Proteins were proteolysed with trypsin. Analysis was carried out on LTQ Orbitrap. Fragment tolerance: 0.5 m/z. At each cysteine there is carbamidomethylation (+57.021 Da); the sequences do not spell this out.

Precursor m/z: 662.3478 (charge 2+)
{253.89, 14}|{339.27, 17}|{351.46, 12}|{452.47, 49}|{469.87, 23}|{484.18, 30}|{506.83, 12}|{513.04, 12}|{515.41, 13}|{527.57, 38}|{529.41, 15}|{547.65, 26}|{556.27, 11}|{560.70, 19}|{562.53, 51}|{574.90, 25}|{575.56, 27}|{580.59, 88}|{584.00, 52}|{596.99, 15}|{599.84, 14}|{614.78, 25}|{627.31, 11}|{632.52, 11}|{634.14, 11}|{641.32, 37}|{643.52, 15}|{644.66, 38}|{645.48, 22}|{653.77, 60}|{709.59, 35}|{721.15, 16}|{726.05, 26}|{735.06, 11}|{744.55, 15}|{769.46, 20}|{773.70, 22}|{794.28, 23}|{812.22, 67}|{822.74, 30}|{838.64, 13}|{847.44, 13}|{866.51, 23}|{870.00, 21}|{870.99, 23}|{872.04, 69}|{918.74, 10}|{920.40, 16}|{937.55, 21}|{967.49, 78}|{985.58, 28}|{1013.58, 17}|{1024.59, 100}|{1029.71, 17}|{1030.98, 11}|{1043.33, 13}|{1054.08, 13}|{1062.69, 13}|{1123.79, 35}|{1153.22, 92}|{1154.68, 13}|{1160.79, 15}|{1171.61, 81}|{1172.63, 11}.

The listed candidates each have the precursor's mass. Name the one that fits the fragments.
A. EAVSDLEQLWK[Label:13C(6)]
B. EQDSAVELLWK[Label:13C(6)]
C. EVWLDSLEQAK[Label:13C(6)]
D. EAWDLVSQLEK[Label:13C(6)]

Result: A, EAVSDLEQLWK[Label:13C(6)].

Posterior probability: 0.99
Fragment assignments: 339.27 y2 | 452.47 y3 | 580.59 y4 | 709.59 y5 | 822.74 y6 | 937.55 y7 | 1024.59 y8 | 513.04 y8^2 | 1123.79 y9 | 744.55 b7 | 985.58 b9 | 1171.61 b10 | 1154.68 b10-17 | 562.53 y4-18 or y9^2 | 653.77 p-18^2 | 1172.63 b10+i